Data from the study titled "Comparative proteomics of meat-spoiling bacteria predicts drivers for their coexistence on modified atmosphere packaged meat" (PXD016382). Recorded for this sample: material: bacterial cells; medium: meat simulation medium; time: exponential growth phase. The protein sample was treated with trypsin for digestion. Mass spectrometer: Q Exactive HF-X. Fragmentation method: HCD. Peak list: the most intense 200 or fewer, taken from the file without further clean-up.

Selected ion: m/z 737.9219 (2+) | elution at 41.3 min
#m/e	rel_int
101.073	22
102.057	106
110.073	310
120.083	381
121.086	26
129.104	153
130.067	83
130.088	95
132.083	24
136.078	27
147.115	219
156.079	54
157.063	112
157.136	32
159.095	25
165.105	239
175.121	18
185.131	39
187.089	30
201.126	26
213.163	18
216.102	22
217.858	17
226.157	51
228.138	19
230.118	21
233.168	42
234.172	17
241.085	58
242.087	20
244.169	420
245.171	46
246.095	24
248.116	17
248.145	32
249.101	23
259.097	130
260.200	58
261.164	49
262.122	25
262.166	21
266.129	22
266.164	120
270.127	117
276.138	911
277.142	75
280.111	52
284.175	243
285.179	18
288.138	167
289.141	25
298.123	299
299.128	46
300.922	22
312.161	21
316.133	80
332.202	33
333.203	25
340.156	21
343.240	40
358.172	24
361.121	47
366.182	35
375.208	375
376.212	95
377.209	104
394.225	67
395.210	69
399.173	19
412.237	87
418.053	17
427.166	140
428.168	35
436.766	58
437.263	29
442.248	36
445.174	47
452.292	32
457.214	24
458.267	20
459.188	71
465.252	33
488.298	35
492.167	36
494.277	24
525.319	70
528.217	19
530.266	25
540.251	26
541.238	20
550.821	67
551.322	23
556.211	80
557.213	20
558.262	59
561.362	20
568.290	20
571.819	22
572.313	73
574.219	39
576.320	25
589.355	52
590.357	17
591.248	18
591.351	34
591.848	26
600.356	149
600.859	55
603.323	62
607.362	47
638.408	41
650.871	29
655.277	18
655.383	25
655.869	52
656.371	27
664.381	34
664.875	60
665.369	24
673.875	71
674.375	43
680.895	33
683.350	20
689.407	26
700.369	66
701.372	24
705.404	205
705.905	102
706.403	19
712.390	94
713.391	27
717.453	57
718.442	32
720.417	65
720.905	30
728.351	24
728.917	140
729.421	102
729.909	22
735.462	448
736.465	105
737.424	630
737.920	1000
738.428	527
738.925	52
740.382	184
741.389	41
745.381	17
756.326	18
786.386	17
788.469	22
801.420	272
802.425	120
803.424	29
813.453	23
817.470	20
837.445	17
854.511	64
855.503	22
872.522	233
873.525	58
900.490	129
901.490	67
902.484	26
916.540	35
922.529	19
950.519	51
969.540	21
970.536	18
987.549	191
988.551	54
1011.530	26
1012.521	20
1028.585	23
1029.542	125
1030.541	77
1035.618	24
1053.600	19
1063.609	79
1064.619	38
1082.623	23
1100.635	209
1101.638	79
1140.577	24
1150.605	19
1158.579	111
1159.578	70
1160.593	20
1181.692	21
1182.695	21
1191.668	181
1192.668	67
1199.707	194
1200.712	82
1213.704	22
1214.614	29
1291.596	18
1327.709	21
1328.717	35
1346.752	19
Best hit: FQVLDHPLIQHK
Probability: 0.99
Mods: none
Bond coverage: 11 of 11
Precursor neutral mass: 1473.829 Da
Order not shown by the fragments: none
Peak identities:
ion	m/z
imm Q	101.073
imm H	110.073
imm F	120.083
imm F isotope	121.086
y(1)-H2O	129.104
y(1)-NH3	130.088
y(1)	147.115
int VL	213.163
int QV	228.138
a(2)	248.145
int QH	266.129
y(2)-H2O	266.164
b(2)	276.138
b(2) isotope	277.142
y(2)	284.175
y(2) isotope	285.179
int LDH	366.182
b(3)	375.208
b(3) isotope	376.212
y(3)-H2O	394.225
y(3)-NH3	395.210
y(3)	412.237
y(7)++	436.766
y(7)++ isotope	437.263
int PLIQ	452.292
int VLDH	465.252
b(4)	488.298
y(8)++	494.277
y(4)	525.319
y(9)++	550.821
y(9)++ isotope	551.322
int PLIQH	589.355
int PLIQH isotope	590.357
y(10)-H2O++	591.351
y(10)-H2O++ isotope	591.848
y(10)++	600.356
y(10)++ isotope	600.859
b(5)	603.323
y(5)	638.408
y(11)-H2O++	655.383
y(11)-NH3++	655.869
y(11)-NH3++ isotope	656.371
y(11)++	664.381
b(11)++	664.875
a(6)	712.390
a(6) isotope	713.391
precursor-H2O++	728.917
precursor-H2O++ isotope	729.421
y(6)	735.462
y(6) isotope	736.465
precursor++	737.920
precursor++ isotope	738.428
precursor++ 2nd isotope	738.925
b(6)	740.382
b(6) isotope	741.389
y(7)-NH3	855.503
y(7)	872.522
y(7) isotope	873.525
a(8)	922.529
b(8)	950.519
y(8)-H2O	969.540
y(8)-H2O isotope	970.536
y(8)	987.549
y(8) isotope	988.551
a(9)	1035.618
b(9)	1063.609
b(9) isotope	1064.619
y(9)-H2O	1082.623
y(9)	1100.635
y(9) isotope	1101.638
y(10)-H2O	1181.692
y(10)-H2O isotope	1182.695
b(10)	1191.668
b(10) isotope	1192.668
y(10)	1199.707
y(10) isotope	1200.712
b(11)	1328.717
Likely interfering peptide: EWEEVTQNDVPK [z=2] - y(2) 244.169, b(2) 316.133, y(3) 343.240, b(3) 445.174, y(4) 458.267, y(5) 572.313, b(4) 574.219, y(6) 700.369, y(7) 801.420, y(8) 900.490, y(10) 1158.579